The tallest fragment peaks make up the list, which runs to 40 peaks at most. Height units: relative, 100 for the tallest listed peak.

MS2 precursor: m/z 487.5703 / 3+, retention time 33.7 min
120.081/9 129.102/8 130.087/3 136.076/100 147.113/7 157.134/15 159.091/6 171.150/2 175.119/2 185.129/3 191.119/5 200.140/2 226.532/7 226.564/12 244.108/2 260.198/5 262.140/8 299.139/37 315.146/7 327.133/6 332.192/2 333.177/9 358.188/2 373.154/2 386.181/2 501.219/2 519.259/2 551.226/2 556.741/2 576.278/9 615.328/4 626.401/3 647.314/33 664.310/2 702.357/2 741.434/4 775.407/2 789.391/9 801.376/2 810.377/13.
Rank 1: AFLQAEHLC[+57.0215]SER
Estimated confidence: strong
Mods: carbamidomethylation on C9
Formula: C62H97N19O20S
Precursor mass error: +0.9 ppm
Source protein: Cytochrome P450 (FOMPIDRAFT_1158182, S8EG44)
Peaks accounted for: 120.08 = imm. F; 191.12 = a2; 501.22 = y8(2+); 664.31 = y5; 175.12 = y1; 556.74 = y9-17(2+); 551.23 = y4; 801.38 = y6; 332.19 = b3
Probably mixed in: YYAGWADK, 2+, precursor 487.22. Ions: 147.11 = y1; 262.14 = y2; 327.13 = b2; 333.18 = y3; 519.26 = y4; 576.28 = y5; 647.31 = y6; 810.38 = y7

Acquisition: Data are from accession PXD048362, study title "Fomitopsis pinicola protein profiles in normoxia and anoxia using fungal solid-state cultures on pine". Biological source: Fomitopsis pinicola. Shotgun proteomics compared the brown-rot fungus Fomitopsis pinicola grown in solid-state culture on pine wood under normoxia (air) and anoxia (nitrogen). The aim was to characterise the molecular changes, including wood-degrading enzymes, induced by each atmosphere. Digestion protease: trypsin. The peptides were measured on Orbitrap Exploris 480.